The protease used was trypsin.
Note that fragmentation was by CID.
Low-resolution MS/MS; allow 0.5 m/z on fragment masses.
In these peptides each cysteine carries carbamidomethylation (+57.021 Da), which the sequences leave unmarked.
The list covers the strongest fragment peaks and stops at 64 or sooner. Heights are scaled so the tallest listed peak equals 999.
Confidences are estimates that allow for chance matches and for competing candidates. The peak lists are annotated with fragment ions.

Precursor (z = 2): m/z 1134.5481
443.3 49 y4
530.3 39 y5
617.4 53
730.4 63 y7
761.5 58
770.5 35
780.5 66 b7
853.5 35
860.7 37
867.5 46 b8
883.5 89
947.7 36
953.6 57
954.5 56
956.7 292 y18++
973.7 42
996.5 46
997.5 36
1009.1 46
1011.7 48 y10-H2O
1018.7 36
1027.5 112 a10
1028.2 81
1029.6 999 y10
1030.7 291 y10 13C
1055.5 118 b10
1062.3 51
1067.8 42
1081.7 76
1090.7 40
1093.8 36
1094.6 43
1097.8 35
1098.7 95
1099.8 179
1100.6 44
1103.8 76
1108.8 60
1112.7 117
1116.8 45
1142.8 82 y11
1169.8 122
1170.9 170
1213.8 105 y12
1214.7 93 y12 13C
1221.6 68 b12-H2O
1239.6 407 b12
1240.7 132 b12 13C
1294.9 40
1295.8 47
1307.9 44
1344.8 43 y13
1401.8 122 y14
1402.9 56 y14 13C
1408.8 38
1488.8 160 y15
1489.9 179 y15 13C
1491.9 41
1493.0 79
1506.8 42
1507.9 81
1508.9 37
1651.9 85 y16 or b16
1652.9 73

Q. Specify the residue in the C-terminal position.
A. Residue: lysine (K).

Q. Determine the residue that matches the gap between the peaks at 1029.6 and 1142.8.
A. Gap 113.2: leucine or isoleucine (L/I), residue mass 113.1.

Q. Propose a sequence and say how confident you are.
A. LAGDPYYSGMALPSDISSPAQK (0.99)

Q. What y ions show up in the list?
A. y4, y5, y7, y10, y11, y12, y13, y14, y15 and y18.

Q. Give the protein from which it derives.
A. Penicillin-binding protein 3 (pbpC, A0A0H3KGQ6), residues 460 to 481.

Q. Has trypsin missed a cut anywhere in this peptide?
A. Missed sites: 0.